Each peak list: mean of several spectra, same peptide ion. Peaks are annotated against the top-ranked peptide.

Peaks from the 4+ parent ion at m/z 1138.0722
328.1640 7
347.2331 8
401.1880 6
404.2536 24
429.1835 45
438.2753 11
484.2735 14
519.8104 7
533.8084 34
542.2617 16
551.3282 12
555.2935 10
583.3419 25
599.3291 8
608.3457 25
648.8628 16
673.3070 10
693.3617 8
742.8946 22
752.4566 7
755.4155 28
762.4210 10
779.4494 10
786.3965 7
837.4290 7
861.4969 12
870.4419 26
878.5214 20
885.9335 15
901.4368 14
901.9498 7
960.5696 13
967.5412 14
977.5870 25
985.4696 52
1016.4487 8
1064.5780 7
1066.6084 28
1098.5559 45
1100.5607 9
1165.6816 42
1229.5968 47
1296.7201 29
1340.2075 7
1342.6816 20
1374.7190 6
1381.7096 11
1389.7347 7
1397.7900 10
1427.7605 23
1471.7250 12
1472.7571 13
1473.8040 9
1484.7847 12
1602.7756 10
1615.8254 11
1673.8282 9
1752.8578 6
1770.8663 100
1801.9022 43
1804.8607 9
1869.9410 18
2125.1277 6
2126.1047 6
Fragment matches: 347.2331: y(3); 404.2536: y(4); 551.3282: y(5); 608.3457: y(6); 755.4155: y(7); 870.4419: y(8); 985.4696: y(9); 1098.5559: y(10); 1229.5968: y(11); 1342.6816: y(12); 1471.7250: y(13); 1602.7756: y(14); 1770.8663: y(16); 885.9335: y(16)²⁺; 1869.9410: y(17); 1374.7190: y(25)²⁺; 967.5412: b(9); 484.2735: b(9)²⁺; 1066.6084: b(10); 533.8084: b(10)²⁺; 1165.6816: b(11); 583.3419: b(11)²⁺; 1296.7201: b(12); 648.8628: b(12)²⁺; 1427.7605: b(13); 1484.7847: b(14); 742.8946: b(14)²⁺; 1615.8254: b(15); 1801.9022: b(17); 2125.1277: b(20); 1752.8578: y(16)-H2O; 1381.7096: b(26)-NH3²⁺; 429.1835: internal PAME; 438.2753: internal PLLN; 542.2617: internal PAMEI; 673.3070: internal PAMEIM; 2126.1047: b(20) M+1
Potential peptides: {"VTGQRPITNVVMMGMGEPLLNLN[+0.9840]NVVPAMEIMLDDFGFGLSK": "35%", "VTGQRPITNVVMMGMGEPLLN[+0.9840]LNNVVPAMEIMLDDFGFGLSK": "35%", "VTGQRPITNVVMMGMGEPLLNLNN[+0.9840]VVPAMEIMLDDFGFGLSK": "25%"}
Protein match: Dual-specificity RNA methyltransferase RlmN (rlmN, P36979)
Residues: 164-205
Protein's organism: Escherichia coli

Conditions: The sample was prepared from Escherichia coli. Fragmentation method: HCD.